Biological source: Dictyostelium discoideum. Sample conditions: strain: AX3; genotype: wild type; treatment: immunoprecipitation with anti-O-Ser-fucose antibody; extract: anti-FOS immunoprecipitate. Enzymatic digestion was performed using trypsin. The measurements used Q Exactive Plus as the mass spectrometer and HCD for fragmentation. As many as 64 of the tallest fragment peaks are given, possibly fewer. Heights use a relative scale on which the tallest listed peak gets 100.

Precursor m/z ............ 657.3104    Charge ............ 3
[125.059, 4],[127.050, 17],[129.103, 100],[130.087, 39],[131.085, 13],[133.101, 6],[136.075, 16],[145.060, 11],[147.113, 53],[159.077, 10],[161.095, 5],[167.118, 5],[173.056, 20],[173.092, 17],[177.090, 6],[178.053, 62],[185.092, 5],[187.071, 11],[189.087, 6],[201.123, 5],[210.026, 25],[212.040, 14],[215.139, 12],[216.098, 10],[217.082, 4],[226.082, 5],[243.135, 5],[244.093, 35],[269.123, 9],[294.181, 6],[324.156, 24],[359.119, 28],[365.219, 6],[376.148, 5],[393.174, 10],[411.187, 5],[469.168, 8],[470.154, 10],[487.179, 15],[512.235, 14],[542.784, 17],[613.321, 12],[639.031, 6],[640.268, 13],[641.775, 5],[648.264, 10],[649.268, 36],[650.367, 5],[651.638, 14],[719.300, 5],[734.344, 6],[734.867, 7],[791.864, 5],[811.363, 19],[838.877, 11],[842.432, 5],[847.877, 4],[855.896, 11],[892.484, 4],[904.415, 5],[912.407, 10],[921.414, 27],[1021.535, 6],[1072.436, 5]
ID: KMQDTDTEEEIREAFK [0.99]
Modified residues: none | Calculated mass: 1968.9099 Da | Share of listed intensity explained: 34% | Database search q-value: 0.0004 | From protein: Calmodulin (calA, P02599) | Protein positions: 78-93 | Species: Dictyostelium discoideum | Order not fixed by the main ion series: T5-D6, T7-E8, E10-I11, R12-E13
Fragment ions:
147.113 y1
294.181 y2
365.219 y3
650.367 y5
892.484 y7
1021.535 y8
734.344 y12(2+)
791.864 y13(2+)
855.896 y14(2+)
921.414 y15(2+)
719.300 b6
838.877 b14(2+)
912.407 b15(2+)
129.103 y1-18
130.087 y1-17
651.638 precursor-17(3+)